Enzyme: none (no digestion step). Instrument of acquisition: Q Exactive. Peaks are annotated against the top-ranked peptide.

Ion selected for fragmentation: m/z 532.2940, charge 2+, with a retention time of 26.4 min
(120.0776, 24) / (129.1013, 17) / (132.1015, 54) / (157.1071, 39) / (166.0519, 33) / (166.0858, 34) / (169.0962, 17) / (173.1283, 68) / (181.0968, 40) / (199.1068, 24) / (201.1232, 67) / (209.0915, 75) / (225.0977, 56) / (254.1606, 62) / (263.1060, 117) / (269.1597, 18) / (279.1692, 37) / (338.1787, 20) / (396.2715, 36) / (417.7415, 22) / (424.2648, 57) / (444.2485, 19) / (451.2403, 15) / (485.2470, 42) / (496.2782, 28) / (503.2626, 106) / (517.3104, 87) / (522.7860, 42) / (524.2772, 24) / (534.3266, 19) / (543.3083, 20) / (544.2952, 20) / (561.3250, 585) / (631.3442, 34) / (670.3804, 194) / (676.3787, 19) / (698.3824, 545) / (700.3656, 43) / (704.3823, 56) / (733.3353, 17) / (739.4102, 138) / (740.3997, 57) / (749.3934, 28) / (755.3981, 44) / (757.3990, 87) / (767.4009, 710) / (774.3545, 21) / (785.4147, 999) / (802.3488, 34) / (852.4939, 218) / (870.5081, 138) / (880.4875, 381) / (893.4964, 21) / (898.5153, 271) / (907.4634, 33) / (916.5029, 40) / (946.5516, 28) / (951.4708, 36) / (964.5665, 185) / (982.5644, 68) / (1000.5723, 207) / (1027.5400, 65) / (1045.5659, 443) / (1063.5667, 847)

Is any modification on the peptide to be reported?
No, none to report.

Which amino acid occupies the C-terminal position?
Phenylalanine, i.e. F.

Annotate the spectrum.
166.0858 (y1) | 173.1283 (SL-CO internal) | 201.1232 (SL internal) | 225.0977 (HS internal) | 254.1606 (b2) | 279.1692 (y2) | 338.1787 (HSL internal) | 396.2715 (a4) | 424.2648 (b4) | 485.2470 (y4-H2O) | 503.2626 (y4) | 543.3083 (b5-H2O) | 544.2952 (b5-NH3) | 561.3250 (b5) | 698.3824 (b6) | 767.4009 (b7-H2O) | 785.4147 (b7) | 880.4875 (b8-H2O)

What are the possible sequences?
RPGIHHSLF
Confidence: 99%
Not ruled out: none

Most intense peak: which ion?
That's b7 at m/z 785.4147, in other words the first 7 residues (RPGIHHS), charge 1+.

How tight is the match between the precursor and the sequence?
We calculate m/z 532.2934, so the error is +1.1 ppm.

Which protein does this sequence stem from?
Melanoma-associated antigen D2 (MAGED2, Q9UNF1), residues 401 to 409.

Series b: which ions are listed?
b2, b4, b5, b6 and b7.